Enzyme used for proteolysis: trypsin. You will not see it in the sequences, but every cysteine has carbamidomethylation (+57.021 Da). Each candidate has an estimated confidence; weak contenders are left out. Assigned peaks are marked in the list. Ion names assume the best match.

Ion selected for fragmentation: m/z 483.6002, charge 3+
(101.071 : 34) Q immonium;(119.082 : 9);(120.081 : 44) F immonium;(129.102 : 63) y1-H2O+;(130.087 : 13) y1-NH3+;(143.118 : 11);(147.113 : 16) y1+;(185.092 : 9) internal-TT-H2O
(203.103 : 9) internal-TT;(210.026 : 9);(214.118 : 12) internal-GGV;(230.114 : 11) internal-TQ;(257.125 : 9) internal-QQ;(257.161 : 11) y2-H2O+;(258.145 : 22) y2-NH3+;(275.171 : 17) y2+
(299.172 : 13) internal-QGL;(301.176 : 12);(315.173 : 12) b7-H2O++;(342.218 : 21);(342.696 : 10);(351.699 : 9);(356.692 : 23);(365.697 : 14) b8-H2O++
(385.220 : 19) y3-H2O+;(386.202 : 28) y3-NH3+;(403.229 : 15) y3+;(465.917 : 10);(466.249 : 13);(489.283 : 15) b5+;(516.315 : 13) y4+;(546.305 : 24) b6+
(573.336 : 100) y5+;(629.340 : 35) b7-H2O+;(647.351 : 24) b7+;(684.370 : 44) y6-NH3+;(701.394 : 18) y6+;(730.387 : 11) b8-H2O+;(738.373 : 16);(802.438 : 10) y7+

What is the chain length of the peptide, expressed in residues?
A total of 14 residues.

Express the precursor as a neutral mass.
1447.779 Da, i.e. (m/z − 1.00728) × 3.

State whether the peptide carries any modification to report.
No modification to report.

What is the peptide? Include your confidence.
1. KGGVFGTTQGLQQK, near certain

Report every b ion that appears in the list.
b5, b6 and b7.